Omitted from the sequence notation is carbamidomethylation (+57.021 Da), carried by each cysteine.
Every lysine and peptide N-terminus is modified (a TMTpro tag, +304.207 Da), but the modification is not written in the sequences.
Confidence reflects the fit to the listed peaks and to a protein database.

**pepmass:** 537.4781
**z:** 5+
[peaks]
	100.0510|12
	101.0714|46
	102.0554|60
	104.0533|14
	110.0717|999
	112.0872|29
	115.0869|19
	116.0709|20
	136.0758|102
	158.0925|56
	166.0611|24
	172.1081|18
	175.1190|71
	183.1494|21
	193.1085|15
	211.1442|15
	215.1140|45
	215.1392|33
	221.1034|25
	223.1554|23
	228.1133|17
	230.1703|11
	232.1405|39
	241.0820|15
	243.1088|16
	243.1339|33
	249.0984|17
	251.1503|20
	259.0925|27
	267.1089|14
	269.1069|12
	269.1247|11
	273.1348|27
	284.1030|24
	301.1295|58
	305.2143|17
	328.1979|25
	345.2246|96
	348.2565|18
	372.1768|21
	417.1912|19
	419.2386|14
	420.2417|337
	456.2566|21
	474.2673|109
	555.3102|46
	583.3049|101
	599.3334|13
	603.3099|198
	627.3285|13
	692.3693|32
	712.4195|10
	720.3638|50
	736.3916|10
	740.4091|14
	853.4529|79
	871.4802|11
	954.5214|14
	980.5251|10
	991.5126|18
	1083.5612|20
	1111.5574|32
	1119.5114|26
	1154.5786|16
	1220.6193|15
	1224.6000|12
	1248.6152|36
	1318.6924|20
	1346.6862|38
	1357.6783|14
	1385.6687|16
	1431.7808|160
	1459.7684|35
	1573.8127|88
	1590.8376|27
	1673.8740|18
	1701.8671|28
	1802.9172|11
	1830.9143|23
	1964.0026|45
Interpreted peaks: 175.1190 = y1 +R; 232.1405 = y2 +G; 345.2246 = y3 +L; 474.2673 = y4 +E; 603.3099 = y5 +E; 853.4529 = y7 +HL; 1224.6000 = y10 +NQE; 1964.0026 = y16; 420.2417 = b1 +D; 583.3049 = b2 +Y; 720.3638 = b3 +H; 1346.6862 = b8; 1459.7684 = b9 +L; 1573.8127 = b10 +N; 1701.8671 = b11 +Q; 1830.9143 = b12 +E; 158.0925 = y1-NH3; 215.1140 = y2-NH3; 328.1979 = y3-NH3; 456.2566 = y4-H2O; 1119.5114 = b6-NH3; 555.3102 = a2; 692.3693 = a3; 1318.6924 = a8; 1431.7808 = a9; 1673.8740 = a11; 1802.9172 = a12; 183.1494 = internal-PL-CO; 211.1442 = internal-PL; 215.1392 = internal-LE-CO; 223.1554 = internal-HL-CO; 241.0820 = internal-EE-H2O; 243.1088 = internal-NQ; 243.1339 = internal-LE; 249.0984 = internal-EH-H2O; 251.1503 = internal-HL; 259.0925 = internal-EE; 267.1089 = internal-EH; 269.1069 = internal-HM; 273.1348 = internal-YH-CO; 301.1295 = internal-YH; 372.1768 = internal-LEE; 417.1912 = internal-MER; 101.0714 = Q immonium; 102.0554 = E immonium; 104.0533 = M immonium; 110.0717 = H immonium; 112.0872 = R-NH3 immonium; 136.0758 = Y immonium; 305.2143 = intact tag
Possible identities:
* DYHMERPLLNQEHLEELGR (confidence 99%)
Molecular formula: C110[13C]7H184N32[15N]2O36S; Theoretical neutral mass: 2682.3509 Da; Bond coverage: 13 of 18; Observed mass: 2682.354 Da; Order not fixed by the main ion series: M4-L8, H13-L14

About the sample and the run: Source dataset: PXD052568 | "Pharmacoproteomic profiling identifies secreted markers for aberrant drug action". Sample origin: Homo sapiens. Experimental condition: strain: HepaRG. Enzyme used for proteolysis: trypsin.